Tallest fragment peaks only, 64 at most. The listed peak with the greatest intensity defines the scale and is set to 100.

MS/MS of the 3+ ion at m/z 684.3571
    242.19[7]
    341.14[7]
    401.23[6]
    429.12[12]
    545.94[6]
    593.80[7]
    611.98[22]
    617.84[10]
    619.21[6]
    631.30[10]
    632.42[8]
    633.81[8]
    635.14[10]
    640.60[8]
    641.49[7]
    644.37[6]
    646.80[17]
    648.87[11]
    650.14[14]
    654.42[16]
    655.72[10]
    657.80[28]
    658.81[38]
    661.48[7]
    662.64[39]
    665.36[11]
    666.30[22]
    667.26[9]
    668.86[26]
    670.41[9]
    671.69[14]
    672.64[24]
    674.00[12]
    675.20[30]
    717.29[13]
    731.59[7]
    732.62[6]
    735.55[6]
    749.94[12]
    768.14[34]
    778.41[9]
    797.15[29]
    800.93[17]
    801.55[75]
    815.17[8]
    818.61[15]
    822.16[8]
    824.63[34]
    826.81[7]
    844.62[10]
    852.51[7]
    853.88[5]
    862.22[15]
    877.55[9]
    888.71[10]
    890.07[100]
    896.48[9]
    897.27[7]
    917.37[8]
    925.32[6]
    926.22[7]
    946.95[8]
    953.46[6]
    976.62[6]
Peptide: LSQSHSNTGYVVNKLFEK (90%)
Modified residues: none
Formula: C91H143N25O29
Intensity explained: 11%
Neutral mass: 2050.049 Da
Peak identities: 617.84 -> y16+++, 646.80 -> y17+++, 778.41 -> y6, 815.17 -> b15++, 818.61 -> y14++, 862.22 -> y15++, 877.55 -> y7, 888.71 -> b16++, 926.22 -> y16++, 976.62 -> y8

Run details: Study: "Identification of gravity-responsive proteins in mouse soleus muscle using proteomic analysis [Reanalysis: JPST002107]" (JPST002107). The biological source of the sample is Mus musculus. The sample: strain: C57BL/6J; material: soleus muscle; treatment: hindlimb unloading. The protease here was trypsin. The data come from LTQ Orbitrap Elite. The fragment scans are low resolution (about ±0.5 m/z).